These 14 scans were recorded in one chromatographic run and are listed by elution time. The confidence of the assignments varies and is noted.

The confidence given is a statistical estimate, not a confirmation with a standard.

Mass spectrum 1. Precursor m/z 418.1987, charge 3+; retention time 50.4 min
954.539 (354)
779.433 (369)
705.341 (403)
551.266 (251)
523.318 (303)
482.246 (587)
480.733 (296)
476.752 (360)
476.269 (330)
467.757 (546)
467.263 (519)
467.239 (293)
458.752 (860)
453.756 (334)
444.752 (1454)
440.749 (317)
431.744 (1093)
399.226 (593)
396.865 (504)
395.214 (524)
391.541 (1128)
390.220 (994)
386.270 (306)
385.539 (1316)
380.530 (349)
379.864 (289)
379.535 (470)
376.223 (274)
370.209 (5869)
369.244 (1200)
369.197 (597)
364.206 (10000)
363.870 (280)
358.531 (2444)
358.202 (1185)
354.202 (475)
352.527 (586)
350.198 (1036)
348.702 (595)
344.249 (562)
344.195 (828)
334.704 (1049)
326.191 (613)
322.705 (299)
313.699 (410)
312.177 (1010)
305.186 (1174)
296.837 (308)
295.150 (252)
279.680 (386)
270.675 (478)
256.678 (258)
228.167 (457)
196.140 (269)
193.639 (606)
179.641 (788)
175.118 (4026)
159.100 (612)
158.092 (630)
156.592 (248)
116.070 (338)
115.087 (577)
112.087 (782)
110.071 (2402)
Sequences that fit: {"(tmt)-RPGS(ph)SM(ox)HR": "80%", "(tmt)-RPGSS(ph)M(ox)HR": "15%"}
Neutral mass: 1251.574 Da
Peak labels, taking the likeliest candidate: 110.07 immonium H; 112.09 immonium R-NH3; 156.59 y2++; 158.09 y1-NH3; 175.12 y1; 193.64 b1++; 270.68 b3++; 295.15 y2-NH3; 305.19 b4-H3PO4++; 312.18 y2; 348.70 b5-H3PO4++; 385.54 prec-H3PO4+++; 386.27 b1; 395.21 y3-CH4SO; 396.87 prec-CH4SO+++; 482.25 y4-CH4SO; 523.32 b3-NH3

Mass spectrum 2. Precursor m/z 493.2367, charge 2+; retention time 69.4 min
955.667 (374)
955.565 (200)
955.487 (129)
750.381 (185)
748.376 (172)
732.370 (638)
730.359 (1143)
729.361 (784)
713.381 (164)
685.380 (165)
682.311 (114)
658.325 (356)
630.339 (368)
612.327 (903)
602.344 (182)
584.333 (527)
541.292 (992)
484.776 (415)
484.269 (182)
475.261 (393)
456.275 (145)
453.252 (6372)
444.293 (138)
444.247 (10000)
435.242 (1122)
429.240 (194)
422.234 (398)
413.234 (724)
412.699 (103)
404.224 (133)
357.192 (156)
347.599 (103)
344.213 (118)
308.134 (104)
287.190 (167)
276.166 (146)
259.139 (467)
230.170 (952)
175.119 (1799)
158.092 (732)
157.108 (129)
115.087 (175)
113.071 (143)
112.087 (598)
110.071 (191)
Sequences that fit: {"(tmt)-GGS(ph)AGATR": "99%"}
Theoretical neutral mass: 984.4593 Da
Neutral mass: 984.459 Da
Residues the ladder does not order: G5-A6
Peak labels: 112.09 immonium R-NH3; 157.11 y1-H2O; 158.09 y1-NH3; 175.12 y1; 230.17 cleaved tag; 259.14 y2-NH3; 276.17 y2; 287.19 b1; 344.21 b2; 404.22 y4; 413.23 b3-H3PO4; 444.25 prec-H3PO4++; 475.26 y5; 484.27 b4-H3PO4; 541.29 b5-H3PO4; 612.33 b6-H3PO4; 713.38 b7-H3PO4

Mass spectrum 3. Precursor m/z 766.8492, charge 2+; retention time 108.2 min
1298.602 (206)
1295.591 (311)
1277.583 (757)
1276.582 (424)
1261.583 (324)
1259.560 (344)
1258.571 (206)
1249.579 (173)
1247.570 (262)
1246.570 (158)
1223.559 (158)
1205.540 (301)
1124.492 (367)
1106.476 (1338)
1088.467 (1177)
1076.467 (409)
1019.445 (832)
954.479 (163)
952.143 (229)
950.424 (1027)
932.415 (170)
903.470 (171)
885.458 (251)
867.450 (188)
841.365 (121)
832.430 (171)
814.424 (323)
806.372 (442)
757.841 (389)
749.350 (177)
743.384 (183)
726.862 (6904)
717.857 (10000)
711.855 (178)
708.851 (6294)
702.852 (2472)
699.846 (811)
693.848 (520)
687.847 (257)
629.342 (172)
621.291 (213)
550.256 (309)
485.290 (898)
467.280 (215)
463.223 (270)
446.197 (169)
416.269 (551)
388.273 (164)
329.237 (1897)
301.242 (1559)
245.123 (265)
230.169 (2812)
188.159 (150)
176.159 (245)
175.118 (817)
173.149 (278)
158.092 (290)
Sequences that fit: {"(tmt)-VSS(ph)GSGGAASGGSSR": "95%"}
Theoretical neutral mass: 1531.6831 Da
Neutral mass: 1531.684 Da
Residues the ladder does not order: G4-S5, G11-S14
Peak labels: 158.09 y1-NH3; 175.12 y1; 230.17 cleaved tag; 245.12 y2-NH3; 301.24 a1; 329.24 b1; 388.27 a2; 416.27 b2; 446.20 y5-NH3; 463.22 y5; 485.29 b3-H3PO4; 550.26 y6; 621.29 y7; 629.34 b5-H3PO4; 717.86 prec-H3PO4++; 743.38 b7-H3PO4; 749.35 y9; 757.84 prec-H2O++; 806.37 y10; 814.42 b8-H3PO4; 841.37 b7; 885.46 b9-H3PO4; 932.42 y12-H2O; 950.42 y12; 1019.45 y13-H3PO4; 1106.48 y14-H3PO4

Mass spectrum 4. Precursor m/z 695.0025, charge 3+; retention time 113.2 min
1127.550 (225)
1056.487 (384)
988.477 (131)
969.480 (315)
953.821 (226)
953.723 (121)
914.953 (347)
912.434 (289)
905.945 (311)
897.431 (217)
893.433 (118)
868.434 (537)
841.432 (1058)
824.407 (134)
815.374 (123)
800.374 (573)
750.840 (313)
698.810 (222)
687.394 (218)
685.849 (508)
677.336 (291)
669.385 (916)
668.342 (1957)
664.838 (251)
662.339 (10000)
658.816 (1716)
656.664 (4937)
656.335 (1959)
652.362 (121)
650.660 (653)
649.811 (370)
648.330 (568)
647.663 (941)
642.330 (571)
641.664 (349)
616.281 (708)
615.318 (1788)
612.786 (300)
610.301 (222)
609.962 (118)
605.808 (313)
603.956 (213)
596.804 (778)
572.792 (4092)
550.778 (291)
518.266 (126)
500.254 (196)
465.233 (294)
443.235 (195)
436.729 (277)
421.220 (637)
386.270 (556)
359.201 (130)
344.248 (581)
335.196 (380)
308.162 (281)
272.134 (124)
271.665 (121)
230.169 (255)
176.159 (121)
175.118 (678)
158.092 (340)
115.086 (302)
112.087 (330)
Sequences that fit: {"(tmt)-RVS(ph)DGDGTTGGRPSAAGGR": "90%"}
Theoretical neutral mass: 2081.9806 Da
Neutral mass: 2081.986 Da
Residues the ladder does not order: V2-D4, G5-D6, G7-T9, G10-R12, S14-G18
Peak labels: 112.09 immonium R-NH3; 158.09 y1-NH3; 175.12 y1; 230.17 cleaved tag; 272.13 y3-NH3; 308.16 y7++; 335.20 b4-H3PO4++; 386.27 b1; 421.22 b6-H3PO4++; 443.24 y10++; 500.25 y6-H2O; 518.27 y6; 550.78 b9-H3PO4++; 572.79 y13++; 615.32 y7; 649.81 y15-H2O++; 658.82 y15++; 662.34 prec-H3PO4+++; 669.39 b4-H3PO4; 685.85 b12-H3PO4++; 750.84 y17-H3PO4++; 800.37 y18-H3PO4++; 841.43 b6-H3PO4; 868.43 y10-NH3; 905.95 b18-H3PO4++; 969.48 y11-NH3; 1127.55 y13-NH3

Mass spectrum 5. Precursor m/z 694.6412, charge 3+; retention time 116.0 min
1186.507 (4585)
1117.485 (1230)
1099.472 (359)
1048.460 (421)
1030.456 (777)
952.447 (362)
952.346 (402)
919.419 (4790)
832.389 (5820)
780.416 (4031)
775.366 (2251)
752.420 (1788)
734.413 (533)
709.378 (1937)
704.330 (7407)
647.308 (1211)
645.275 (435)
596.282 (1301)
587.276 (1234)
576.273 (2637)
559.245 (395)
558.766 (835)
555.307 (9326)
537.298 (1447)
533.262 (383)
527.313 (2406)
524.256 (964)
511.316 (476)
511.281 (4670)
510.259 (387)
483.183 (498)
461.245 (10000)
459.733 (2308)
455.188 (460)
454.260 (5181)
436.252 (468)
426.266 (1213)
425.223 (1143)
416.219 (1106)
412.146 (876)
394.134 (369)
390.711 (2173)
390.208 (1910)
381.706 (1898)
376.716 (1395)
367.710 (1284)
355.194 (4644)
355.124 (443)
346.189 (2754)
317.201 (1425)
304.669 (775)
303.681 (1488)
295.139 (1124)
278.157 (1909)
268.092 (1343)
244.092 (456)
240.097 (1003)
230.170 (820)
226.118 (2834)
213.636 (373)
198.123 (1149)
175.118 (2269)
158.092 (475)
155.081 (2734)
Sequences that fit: {"(tmt)-SHTPGAS(ph)SESGAGADAGSAR": "75%", "(tmt)-SHTPGASS(ph)ESGAGADAGSAR": "25%"}
Neutral mass: 2080.902 Da
Peak labels, taking the likeliest candidate: 155.08 PG internal; 158.09 y1-NH3; 175.12 y1; 226.12 PGA internal; 230.17 cleaved tag; 244.09 GAD internal; 278.16 b3++; 317.20 b1; 346.19 b5-H2O++; 355.19 b5++; 381.71 b6-H2O++; 390.21 y4; 390.71 b6++; 425.22 b7-H3PO4++; 426.27 a2; 436.25 b2-H2O; 454.26 b2; 461.25 y5; 527.31 a3; 533.26 b9-H3PO4++; 537.30 b3-H2O; 555.31 b3; 559.25 y6-NH3; 576.27 y6; 645.28 b11-H2O++; 647.31 y7; 704.33 y8; 709.38 b5; 752.42 a6; 775.37 y9; 780.42 b6; 832.39 y10; 919.42 y11; 1030.46 y12-H2O; 1048.46 y12; 1117.49 y13-H2O

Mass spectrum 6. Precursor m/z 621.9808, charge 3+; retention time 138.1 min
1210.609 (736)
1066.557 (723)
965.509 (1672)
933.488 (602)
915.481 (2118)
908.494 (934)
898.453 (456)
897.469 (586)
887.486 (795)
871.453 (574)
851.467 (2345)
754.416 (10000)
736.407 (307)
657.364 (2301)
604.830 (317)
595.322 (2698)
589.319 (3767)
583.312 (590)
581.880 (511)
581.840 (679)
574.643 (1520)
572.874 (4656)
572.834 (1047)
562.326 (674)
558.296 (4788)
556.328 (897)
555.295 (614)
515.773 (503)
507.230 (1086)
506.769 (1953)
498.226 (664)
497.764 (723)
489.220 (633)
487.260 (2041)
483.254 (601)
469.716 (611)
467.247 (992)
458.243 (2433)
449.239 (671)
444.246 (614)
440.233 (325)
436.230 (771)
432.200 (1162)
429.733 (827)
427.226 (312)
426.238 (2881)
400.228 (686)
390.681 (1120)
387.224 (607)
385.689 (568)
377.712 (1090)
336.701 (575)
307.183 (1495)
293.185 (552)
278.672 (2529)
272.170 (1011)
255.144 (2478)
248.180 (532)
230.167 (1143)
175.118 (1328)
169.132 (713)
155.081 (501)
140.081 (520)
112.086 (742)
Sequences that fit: {"(tmt)-RTS(ph)GSTGGPPVASGAPR": "80%", "(tmt)-RT(ph)SGSTGGPPVASGAPR": "15%"}
Neutral mass: 1862.921 Da
Peak labels, taking the likeliest candidate: 112.09 immonium R-NH3; 155.08 GP internal; 175.12 y1; 230.17 cleaved tag; 255.14 y2-NH3; 272.17 y2; 278.67 b3-H3PO4++; 307.18 b4-H3PO4++; 377.71 y8++; 390.68 b5-H2O++; 400.23 y4; 426.24 y9++; 429.73 b7-H3PO4++; 458.24 b8-H3PO4++; 469.72 b7-H2O++; 483.25 y11++; 487.26 y5; 498.23 b8-H2O++; 506.77 b9-H3PO4++; 507.23 b8++; 555.30 b10-H3PO4++; 558.30 y6; 589.32 prec-H3PO4+++; 604.83 b11-H3PO4++; 657.36 y7; 736.41 y8-H2O; 754.42 y8; 851.47 y9; 908.49 y10; 915.48 b8-H3PO4; 965.51 y11; 1066.56 y12; 1210.61 y14

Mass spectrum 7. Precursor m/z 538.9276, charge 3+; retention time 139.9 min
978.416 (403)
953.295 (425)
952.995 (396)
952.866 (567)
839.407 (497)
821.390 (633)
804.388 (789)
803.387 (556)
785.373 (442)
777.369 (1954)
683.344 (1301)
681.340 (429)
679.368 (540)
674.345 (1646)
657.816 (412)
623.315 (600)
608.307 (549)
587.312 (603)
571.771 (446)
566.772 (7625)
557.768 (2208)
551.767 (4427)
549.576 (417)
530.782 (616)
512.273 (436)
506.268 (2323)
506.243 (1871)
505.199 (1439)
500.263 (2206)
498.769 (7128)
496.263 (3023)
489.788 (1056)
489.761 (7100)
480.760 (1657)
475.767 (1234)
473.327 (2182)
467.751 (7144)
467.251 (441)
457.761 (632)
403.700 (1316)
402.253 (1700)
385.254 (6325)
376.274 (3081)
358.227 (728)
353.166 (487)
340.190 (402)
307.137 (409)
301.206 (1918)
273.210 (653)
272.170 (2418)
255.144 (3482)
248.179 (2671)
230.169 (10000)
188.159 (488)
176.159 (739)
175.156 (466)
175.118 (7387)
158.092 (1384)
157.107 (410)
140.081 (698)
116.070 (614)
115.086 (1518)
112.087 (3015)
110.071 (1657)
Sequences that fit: {"(tmt)-ATS(ph)SRESSDLPR": "50%", "(tmt)-ATSS(ph)RESSDLPR": "45%"}
Neutral mass: 1613.761 Da
Peak labels, taking the likeliest candidate: 112.09 immonium R-NH3; 157.11 y1-H2O; 158.09 y1-NH3; 175.12 y1; 230.17 cleaved tag; 255.14 y2-NH3; 272.17 y2; 273.21 a1; 301.21 b1; 385.25 y3; 402.25 b2; 506.27 prec-H3PO4+++; 566.77 b9-H3PO4++; 587.31 y5; 623.32 b10-H3PO4++; 674.35 y6; 785.37 y7-H2O; 803.39 y7

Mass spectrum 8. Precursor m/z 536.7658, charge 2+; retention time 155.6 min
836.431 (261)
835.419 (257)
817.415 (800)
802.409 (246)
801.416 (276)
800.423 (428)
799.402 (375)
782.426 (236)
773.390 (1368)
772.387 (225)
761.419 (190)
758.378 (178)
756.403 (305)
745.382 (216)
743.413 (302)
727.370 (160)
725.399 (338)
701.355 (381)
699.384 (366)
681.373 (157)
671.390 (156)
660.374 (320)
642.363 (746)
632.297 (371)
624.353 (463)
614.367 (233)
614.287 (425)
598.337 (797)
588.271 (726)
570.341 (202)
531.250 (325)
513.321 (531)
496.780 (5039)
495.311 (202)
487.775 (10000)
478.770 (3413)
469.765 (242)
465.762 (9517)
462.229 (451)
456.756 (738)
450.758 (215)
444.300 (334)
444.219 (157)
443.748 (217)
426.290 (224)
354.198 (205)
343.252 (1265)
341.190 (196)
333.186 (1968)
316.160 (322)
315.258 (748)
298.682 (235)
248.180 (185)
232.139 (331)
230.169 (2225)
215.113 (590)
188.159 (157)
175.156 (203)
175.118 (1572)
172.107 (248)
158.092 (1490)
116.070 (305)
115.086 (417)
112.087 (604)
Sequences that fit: {"(tmt)-LTS(ph)ETGR": "98%"}
Theoretical neutral mass: 1071.5164 Da
Neutral mass: 1071.517 Da
Residues the ladder does not order: none
Peak labels: 112.09 immonium R-NH3; 158.09 y1-NH3; 175.12 y1; 215.11 y2-NH3; 230.17 cleaved tag; 232.14 y2; 315.26 a1; 316.16 y3-NH3; 333.19 y3; 343.25 b1; 426.29 b2-H2O; 444.22 y4-H2O; 444.30 b2; 462.23 y4; 487.78 prec-H3PO4++; 513.32 b3-H3PO4; 531.25 y5-H3PO4; 632.30 y6-H3PO4; 642.36 b4-H3PO4; 743.41 b5-H3PO4

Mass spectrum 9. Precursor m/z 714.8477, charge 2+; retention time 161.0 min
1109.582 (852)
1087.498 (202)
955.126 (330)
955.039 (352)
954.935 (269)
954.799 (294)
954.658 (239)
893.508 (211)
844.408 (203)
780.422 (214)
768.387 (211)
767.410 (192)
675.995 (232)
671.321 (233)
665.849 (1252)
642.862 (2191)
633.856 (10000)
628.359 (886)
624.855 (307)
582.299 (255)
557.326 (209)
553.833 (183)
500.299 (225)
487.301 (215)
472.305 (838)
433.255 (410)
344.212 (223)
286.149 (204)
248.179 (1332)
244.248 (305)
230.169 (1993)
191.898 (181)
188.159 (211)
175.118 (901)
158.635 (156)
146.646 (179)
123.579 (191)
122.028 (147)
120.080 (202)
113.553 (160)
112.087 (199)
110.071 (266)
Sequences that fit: {"(tmt)-GGGVGAM(ox)S(ph)IAQR": "99%"}
Theoretical neutral mass: 1427.6795 Da
Neutral mass: 1427.681 Da
Residues the ladder does not order: G1-G2, G3-V4, M7-S8, I9-Q11
Peak labels: 112.09 immonium R-NH3; 175.12 y1; 230.17 cleaved tag; 286.15 y2-NH3; 344.21 b2; 472.31 a4; 487.30 y4; 500.30 b4; 557.33 b5; 628.36 b6; 665.85 prec-H3PO4++; 844.41 b8-H3PO4

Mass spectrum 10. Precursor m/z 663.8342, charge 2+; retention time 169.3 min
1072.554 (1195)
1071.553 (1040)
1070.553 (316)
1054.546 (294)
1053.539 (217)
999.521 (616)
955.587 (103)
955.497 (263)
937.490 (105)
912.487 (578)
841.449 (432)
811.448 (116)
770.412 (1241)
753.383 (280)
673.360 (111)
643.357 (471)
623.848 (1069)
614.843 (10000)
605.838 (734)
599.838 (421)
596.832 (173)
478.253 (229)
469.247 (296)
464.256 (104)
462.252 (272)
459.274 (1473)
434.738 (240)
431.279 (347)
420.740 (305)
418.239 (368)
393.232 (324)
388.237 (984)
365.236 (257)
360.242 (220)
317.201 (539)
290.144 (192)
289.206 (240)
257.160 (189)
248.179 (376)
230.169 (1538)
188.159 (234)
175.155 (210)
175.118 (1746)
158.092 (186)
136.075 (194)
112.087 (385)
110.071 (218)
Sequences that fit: {"(tmt)-SAAPSVS(ph)GSVR": "95%"}
Theoretical neutral mass: 1325.6543 Da
Neutral mass: 1325.654 Da
Residues the ladder does not order: P4-S5, V6-S7, G8-V10
Peak labels: 112.09 immonium R-NH3; 158.09 y1-NH3; 175.12 y1; 230.17 cleaved tag; 257.16 y2-NH3; 289.21 a1; 317.20 b1; 360.24 a2; 388.24 b2; 418.24 y4; 431.28 a3; 459.27 b3; 614.84 prec-H3PO4++; 643.36 b5; 673.36 y7-H3PO4; 770.41 y8-H3PO4; 811.45 b7-H3PO4; 841.45 y9-H3PO4; 912.49 y10-H3PO4; 955.50 b9-H3PO4

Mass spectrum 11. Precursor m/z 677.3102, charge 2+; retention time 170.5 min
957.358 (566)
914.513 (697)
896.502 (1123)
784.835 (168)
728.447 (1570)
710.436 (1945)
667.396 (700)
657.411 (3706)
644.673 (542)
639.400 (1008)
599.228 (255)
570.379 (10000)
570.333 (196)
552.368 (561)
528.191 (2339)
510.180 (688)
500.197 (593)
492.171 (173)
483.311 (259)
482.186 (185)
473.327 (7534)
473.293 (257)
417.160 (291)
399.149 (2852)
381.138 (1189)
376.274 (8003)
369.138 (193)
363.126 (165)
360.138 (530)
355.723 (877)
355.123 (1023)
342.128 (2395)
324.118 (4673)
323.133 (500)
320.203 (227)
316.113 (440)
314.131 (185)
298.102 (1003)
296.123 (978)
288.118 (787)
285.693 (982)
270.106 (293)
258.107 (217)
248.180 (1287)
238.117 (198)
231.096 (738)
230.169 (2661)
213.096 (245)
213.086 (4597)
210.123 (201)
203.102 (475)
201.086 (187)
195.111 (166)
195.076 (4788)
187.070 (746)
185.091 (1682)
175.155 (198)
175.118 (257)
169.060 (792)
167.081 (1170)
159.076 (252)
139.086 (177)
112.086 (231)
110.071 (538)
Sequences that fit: {"(ac)-STEGEAS(ph)PPK(tmt)": "70%", "(ac)-ST(ph)EGEASPPK(tmt)": "25%", "(ac)-S(ph)TEGEASPPK(tmt)": "5%"}
Neutral mass: 1352.606 Da
Peak labels, taking the likeliest candidate: 159.08 EG-CO internal; 169.06 EG-H2O internal; 187.07 EG internal; 195.11 PP internal; 201.09 EA internal; 203.10 a2; 213.09 b2-H2O; 230.17 cleaved tag; 231.10 b2; 258.11 GEA internal; 270.11 TEG-H2O internal; 288.12 TEG internal; 298.10 EGE-H2O internal; 316.11 EGE internal; 342.13 b3-H2O; 355.72 y5-H3PO4++; 360.14 b3; 376.27 y1; 399.15 b4-H2O; 417.16 b4; 473.33 y2; 528.19 b5-H2O; 552.37 y3-H2O; 570.38 y3; 599.23 b6-H2O; 639.40 y4-H3PO4; 710.44 y5-H3PO4; 896.50 y7-H3PO4

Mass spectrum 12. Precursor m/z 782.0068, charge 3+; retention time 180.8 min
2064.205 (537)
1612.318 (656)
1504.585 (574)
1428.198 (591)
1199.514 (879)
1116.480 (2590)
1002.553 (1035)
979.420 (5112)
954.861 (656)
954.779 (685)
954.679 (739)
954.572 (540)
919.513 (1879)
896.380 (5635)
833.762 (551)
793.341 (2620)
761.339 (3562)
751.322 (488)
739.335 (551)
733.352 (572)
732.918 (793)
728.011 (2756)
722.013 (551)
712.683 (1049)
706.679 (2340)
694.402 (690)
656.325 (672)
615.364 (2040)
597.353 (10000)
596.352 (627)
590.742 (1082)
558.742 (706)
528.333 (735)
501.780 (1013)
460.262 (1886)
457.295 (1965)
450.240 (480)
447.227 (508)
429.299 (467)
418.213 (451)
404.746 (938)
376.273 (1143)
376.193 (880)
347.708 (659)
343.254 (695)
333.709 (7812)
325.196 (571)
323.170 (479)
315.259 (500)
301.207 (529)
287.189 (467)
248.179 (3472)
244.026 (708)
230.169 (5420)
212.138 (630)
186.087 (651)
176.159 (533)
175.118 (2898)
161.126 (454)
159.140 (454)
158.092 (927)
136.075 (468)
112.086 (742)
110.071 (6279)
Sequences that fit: {"(tmt)-LNAS(ph)PPQM(ox)HM(ox)DGGGYASGGR": "99%"}
Theoretical neutral mass: 2342.9976 Da
Neutral mass: 2342.999 Da
Residues the ladder does not order: S4-M8, H9-M10, D11-Y15, S17-G19
Peak labels: 110.07 immonium H; 112.09 immonium R-NH3; 136.08 immonium Y; 158.09 y1-NH3; 175.12 y1; 230.17 cleaved tag; 315.26 a1; 323.17 PPQ internal; 343.25 b1; 376.19 y4; 429.30 a2; 447.23 y5; 457.30 b2; 528.33 b3; 558.74 y12-CH4SO++; 590.74 y12++; 597.35 b4-H3PO4; 694.40 b5-H3PO4; 896.38 y10; 919.51 b7-H3PO4; 979.42 y11-CH4SO; 1116.48 y12-CH4SO

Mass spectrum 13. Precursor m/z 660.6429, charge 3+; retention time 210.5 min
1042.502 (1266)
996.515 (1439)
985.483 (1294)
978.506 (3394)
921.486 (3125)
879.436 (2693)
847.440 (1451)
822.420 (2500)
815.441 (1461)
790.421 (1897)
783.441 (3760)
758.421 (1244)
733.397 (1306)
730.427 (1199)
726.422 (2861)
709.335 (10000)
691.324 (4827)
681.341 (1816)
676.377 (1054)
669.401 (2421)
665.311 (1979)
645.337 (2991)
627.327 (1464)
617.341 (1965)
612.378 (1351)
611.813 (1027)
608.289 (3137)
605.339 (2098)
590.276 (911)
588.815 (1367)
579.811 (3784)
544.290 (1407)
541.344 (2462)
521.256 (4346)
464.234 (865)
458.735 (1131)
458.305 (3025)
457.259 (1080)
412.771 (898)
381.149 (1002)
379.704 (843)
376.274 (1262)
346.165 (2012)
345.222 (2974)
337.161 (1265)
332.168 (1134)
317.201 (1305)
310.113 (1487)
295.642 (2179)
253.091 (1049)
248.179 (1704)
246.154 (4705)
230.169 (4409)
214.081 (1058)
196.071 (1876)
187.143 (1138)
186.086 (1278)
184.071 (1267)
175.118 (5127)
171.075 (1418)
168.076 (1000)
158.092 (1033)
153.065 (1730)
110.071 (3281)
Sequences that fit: {"(tmt)-SM(ox)GSTLGSS(ph)GGGAM(ox)LVAR": "85%", "(tmt)-SM(ox)GSTLGS(ph)SGGGAM(ox)LVAR": "15%"}
Theoretical neutral mass: 1978.9056 Da
Neutral mass: 1978.907 Da
Residues the ladder does not order: S8-S9
Peak labels, taking the likeliest candidate: 158.09 y1-NH3; 175.12 y1; 186.09 GGA internal; 230.17 cleaved tag; 246.15 y2; 317.20 b1; 345.22 y3; 457.26 b3-CH4SO; 458.31 y4; 458.74 y10-H3PO4++; 464.23 b2; 521.26 b3; 541.34 y5-CH4SO; 544.29 b4-CH4SO; 590.28 b4-H2O; 605.34 y5; 608.29 b4; 612.38 y6-CH4SO; 645.34 b5-CH4SO; 669.40 y7-CH4SO; 676.38 y6; 681.34 y15-H3PO4++; 691.32 b5-H2O; 709.34 b5; 726.42 y8-CH4SO; 733.40 y7; 758.42 b6-CH4SO; 783.44 y9-CH4SO; 790.42 y8; 815.44 b7-CH4SO; 822.42 b6; 847.44 y9; 879.44 b7

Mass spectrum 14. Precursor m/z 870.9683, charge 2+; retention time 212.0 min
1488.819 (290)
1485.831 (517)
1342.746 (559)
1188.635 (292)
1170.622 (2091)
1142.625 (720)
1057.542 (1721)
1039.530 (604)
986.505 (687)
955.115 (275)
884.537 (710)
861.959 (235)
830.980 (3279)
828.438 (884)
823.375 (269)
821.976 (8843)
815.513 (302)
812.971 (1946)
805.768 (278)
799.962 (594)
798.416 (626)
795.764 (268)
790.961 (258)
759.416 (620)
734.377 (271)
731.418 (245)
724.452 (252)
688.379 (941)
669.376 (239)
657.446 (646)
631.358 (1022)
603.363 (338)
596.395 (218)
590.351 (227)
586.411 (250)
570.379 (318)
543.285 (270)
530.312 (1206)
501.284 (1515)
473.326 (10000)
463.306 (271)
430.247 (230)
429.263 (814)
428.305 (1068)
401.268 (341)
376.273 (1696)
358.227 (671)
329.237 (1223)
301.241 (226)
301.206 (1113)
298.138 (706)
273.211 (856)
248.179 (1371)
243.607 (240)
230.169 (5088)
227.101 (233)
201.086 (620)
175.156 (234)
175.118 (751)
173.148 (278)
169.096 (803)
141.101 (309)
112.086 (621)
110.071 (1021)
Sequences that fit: {"(tmt)-AGATTGAS(ph)GTALPK(tmt)": "95%"}
Theoretical neutral mass: 1739.9225 Da
Neutral mass: 1739.922 Da
Residues the ladder does not order: G9-T10
Peak labels: 230.17 cleaved tag; 273.21 a1; 301.21 b1; 358.23 b2; 376.27 y1; 401.27 a3; 429.26 b3; 473.33 y2; 530.31 b4; 586.41 y3; 603.36 a5; 631.36 b5; 657.45 y4; 688.38 b6; 731.42 a7; 759.42 b7; 815.51 y6; 821.98 prec-H3PO4++; 828.44 b8-H3PO4; 861.96 prec-H2O++; 884.54 y7-H3PO4; 986.51 b10-H3PO4; 1057.54 b11-H3PO4; 1170.62 b12-H3PO4; 1342.75 y13-H3PO4

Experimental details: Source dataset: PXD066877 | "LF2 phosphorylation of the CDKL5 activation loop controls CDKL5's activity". Organism(s): Chlamydomonas reinhardtii. The study asks how the kinase CDKL5 (LF5) is activated by LF2 and how its loss changes cilia in Chlamydomonas. Purified flagella from wild type and lf5 mutant cells, along with CDKL5 mutant and rescued strains, were compared by TMT-labelled proteomics and phosphoproteomics. Each run holds a TMT mix of several strains. The sample: method: TMT 6-plex, Q Exactive Plus. Proteolytic enzyme: trypsin. The fragments were produced by HCD.